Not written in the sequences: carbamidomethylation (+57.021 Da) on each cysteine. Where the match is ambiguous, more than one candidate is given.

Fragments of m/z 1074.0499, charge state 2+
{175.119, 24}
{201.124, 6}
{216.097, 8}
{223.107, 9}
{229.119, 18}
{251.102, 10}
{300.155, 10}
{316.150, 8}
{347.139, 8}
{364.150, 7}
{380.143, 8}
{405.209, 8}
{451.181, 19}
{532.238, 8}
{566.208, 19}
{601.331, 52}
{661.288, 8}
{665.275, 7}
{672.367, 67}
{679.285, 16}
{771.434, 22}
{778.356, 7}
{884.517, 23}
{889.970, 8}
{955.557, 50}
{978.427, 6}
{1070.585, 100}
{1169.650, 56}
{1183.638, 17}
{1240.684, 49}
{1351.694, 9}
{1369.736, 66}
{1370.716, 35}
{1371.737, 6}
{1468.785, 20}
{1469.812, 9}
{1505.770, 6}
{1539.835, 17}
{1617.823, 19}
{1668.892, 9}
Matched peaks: 1070.59 = y10 | 672.37 = y6 | 1369.74 = y13 | 1169.65 = y11 | 601.33 = y5 | 955.56 = y9 | 1240.68 = y12 | 175.12 = y1 | 884.52 = y8 | 771.43 = y7 | 1468.79 = y14 | 451.18 = int SYEA | 229.12 = b2 | 1539.84 = y15 | 679.29 = b6 | 300.16 = int EAV | 251.10 = int SY | 223.11 = int SY-CO | 1668.89 = y16 | 380.14 = int SYE | 316.15 = b3 | 405.21 = y3 | 661.29 = b6-H2O | 364.15 = int YEA | 778.36 = b7 | 201.12 = a2 | 978.43 = b9
ID: LDSYEAVEAVN(+0.98)ALVAPVTER - 99%
PTMs: deamidation on N11; Monoisotopic mass: 2146.0794 Da; Intensity explained: 81%; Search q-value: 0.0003; Protein match: Uncharacterized protein (MXAN_3383, Q1D6Z3); Location: 158-177; Order not shown by the fragments: L1-D2, P16-V17, T18-E19

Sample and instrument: Biological source: Myxococcus xanthus DK 1622. Sample conditions: strain: DK1622 derivative. Cleavage enzyme: trypsin. Instrument used: Q Exactive.